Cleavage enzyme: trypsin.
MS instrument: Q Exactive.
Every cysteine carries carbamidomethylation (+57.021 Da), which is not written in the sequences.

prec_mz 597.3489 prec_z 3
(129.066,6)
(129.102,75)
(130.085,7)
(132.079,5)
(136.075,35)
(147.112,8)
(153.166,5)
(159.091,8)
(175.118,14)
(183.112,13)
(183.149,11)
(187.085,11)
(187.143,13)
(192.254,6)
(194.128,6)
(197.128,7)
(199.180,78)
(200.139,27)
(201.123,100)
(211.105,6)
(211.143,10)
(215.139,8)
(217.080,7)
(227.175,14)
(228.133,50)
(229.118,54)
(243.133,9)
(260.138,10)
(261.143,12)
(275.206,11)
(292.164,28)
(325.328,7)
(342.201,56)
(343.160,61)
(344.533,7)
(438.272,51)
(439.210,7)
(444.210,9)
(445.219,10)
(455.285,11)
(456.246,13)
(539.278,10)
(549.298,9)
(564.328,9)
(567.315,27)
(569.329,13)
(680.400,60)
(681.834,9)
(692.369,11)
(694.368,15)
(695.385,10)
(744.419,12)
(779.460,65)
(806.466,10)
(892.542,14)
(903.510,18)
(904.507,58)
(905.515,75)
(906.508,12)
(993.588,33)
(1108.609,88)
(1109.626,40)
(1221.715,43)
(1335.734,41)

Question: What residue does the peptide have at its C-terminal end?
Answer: Lysine [K].

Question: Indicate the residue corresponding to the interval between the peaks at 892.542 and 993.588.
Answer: The gap equals 101.046 and corresponds to threonine (T), which has a residue mass of 101.048.

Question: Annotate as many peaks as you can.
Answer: y1 +K (147.112), y2 +K (275.206), y3 +Y (438.272), y4 +E (567.315), y5 +L (680.400), y6 +V (779.460), y7 +I (892.542), y8 +T (993.588), y9 +D (1108.609), y10 +L (1221.715), y11 +N (1335.734), b2 +IL (227.175), b3 +D (342.201), b4 +I (455.285), b5 +N (569.329), y1-H2O (129.102), y1-NH3 (130.085), y4-H2O (549.298), a2 (199.180), int. TI-CO (187.143), int. TI-H2O (197.128), int. IN-CO (200.139), int. LD-CO (201.123), int. TI (215.139), int. DT (217.080), int. IN (228.133), int. LD (229.118), int. LE (243.133), int. YK (292.164), int. DIN (343.160), int. NLDT (444.210), int. LDIN (456.246), immonium Y (136.075)

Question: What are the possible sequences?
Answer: ILDINLDTIVLEYKK
Certainty: secure, 99%
Also possible: -

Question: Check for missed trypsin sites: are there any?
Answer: Uncut after K14; total 1.

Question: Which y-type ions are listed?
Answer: y1, y2, y3, y4, y5, y6, y7, y8, y9, y10 and y11.